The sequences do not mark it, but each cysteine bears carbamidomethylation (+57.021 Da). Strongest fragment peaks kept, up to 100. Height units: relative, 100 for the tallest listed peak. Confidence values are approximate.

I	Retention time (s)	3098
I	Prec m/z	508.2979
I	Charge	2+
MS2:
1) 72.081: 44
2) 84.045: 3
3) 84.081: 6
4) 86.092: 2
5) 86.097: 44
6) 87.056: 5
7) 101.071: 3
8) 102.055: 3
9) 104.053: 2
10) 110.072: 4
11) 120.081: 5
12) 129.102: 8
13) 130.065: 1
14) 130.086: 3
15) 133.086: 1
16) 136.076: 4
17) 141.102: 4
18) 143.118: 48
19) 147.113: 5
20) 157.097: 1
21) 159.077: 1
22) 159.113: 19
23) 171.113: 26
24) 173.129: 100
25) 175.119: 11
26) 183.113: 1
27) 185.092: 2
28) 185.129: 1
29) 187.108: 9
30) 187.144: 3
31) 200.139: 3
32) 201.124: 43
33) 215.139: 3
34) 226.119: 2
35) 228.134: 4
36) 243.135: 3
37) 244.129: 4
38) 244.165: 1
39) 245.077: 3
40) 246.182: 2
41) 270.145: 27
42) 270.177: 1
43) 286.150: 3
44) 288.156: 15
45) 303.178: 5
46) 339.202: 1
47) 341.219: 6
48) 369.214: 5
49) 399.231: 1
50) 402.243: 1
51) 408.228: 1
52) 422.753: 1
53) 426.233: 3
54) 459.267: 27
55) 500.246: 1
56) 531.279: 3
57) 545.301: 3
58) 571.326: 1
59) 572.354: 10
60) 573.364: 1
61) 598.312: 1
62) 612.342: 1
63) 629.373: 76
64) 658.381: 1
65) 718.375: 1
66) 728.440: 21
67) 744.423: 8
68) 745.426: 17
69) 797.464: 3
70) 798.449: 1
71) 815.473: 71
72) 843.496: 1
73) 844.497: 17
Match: SLSVGLGVQR [0.99]
Mods: none
Monoisotopic mass: 1014.5822 Da
Error: -0.9 ppm
Matched intensity: 83%
Cleavages seen: 8 of 9
Observed mass: 1014.581 Da
Order not shown by the fragments: S1-L2
Ions assigned:
mz,ion
175.119,y1
303.178,y2
402.243,y3
459.267,y4
572.354,y5
629.373,y6
728.440,y7
815.473,y8
201.124,b2
288.156,b3
286.150,y2-NH3
612.342,y6-NH3
797.464,y8-H2O
798.449,y8-NH3
399.231,y8-H2O++
183.113,b2-H2O
270.145,b3-H2O
369.214,b4-H2O
426.233,b5-H2O
173.129,a2
129.102,internal-VG-CO
143.118,internal-GL-CO
157.097,internal-VG
159.113,internal-SV-CO
171.113,internal-GL
187.108,internal-SV
200.139,internal-VQ-CO
226.119,internal-SVG-H2O
228.134,internal-VQ
244.129,internal-SVG
72.081,imm V
84.045,imm Q-NH3
86.097,imm L/I
101.071,imm Q

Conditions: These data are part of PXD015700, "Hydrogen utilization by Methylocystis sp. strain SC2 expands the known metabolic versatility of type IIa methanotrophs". The sample under study is from Methylocystis hydrogenophila. Recorded for this sample: strain: SC2; material: cells. Proteins were digested with trypsin. The experiment used Q Exactive as its mass spectrometer.